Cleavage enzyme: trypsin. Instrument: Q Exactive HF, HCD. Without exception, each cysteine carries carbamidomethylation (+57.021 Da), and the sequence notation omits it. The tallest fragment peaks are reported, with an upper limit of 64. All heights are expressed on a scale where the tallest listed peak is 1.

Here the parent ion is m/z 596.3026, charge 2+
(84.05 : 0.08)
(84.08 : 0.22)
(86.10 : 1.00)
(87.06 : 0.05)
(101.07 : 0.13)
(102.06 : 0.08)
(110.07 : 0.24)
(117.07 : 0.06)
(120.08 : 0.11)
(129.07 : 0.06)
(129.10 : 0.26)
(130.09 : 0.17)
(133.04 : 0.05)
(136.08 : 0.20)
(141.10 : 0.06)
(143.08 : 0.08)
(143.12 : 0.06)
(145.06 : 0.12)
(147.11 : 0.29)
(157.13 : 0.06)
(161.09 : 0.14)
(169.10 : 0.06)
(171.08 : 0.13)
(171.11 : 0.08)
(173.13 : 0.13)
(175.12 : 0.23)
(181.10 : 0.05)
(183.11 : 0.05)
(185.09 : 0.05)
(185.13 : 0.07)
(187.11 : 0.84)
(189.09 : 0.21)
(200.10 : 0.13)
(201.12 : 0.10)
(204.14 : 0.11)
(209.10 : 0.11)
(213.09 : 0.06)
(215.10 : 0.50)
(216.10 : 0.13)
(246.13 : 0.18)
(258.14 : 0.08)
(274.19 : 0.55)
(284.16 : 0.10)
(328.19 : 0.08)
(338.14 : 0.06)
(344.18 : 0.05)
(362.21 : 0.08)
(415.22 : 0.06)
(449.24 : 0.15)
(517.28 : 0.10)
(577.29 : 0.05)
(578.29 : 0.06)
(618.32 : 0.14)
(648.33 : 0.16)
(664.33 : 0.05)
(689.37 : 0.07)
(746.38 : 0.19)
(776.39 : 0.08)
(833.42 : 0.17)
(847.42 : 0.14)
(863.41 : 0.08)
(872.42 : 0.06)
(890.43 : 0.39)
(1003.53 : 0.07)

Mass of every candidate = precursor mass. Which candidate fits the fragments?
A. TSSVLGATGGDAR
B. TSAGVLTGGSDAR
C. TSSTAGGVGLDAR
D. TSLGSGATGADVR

(D)

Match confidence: firm
Ion assignments: y1+ at 175.12, y2+ at 274.19, y5+ at 517.28, y6+ at 618.32, y7+ at 689.37, y8+ at 746.38, y9+ at 833.42, y10+ at 890.43, y11+ at 1003.53, b2+ at 189.09, y10-H2O+ at 872.42, b2-H2O+ at 171.08, b3-H2O+ at 284.16, a2+ at 161.09, SGA internal at 216.10, SLG internal at 258.14, immonium L/I at 86.10